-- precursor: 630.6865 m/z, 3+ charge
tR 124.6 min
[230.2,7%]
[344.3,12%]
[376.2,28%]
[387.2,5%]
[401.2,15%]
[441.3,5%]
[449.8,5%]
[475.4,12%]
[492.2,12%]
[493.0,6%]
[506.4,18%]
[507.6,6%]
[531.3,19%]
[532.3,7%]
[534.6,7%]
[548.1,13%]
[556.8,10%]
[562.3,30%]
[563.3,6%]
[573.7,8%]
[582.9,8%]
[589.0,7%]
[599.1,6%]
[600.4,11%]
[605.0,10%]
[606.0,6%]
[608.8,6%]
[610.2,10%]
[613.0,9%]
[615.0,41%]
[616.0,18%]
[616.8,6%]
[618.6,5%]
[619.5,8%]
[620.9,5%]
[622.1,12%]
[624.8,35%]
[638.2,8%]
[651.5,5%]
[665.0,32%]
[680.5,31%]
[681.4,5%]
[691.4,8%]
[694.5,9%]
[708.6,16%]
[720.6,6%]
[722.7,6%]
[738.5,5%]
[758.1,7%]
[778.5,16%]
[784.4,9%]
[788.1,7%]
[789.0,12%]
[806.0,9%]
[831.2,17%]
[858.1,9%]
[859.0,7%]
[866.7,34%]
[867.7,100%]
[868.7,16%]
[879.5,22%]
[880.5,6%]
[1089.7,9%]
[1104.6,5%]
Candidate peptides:
1. (+229.16)-WDRNPLTSESVK(+229.16) (confidence 99%)
Modified residues: a TMT 6/10/11-plex tag on the N-terminus and a TMT 6/10/11-plex tag on K12
Molecular formula: C78[13C]8H138N20[15N]2O25
Precursor mass error: -1.9 ppm
Matched intensity: 42%
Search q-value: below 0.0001
Protein's organism: Rattus norvegicus
Neutral mass: 1889.038 Da
Peak labels:
624.8 p-18^3
665.0 b9^2
680.5 y10^2
562.3 y3
376.2 y1
879.5 y6
531.3 b2
506.4 b6^2
708.6 b10^2
778.5 y5
401.2 b4^2
344.3 b3^2
475.4 y2
600.4 b8^2
556.8 b7^2
784.4 b4-17
1089.7 y8
691.4 y4
532.3 b2 13C
758.1 b11^2
563.3 y3 13C
449.8 b5^2

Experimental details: Species of origin: Rattus norvegicus. Peptides were produced with trypsin as the protease. The instrument in this experiment was Orbitrap Fusion Lumos; ions were fragmented by CID. The fragment scans are low resolution (about ±0.5 m/z).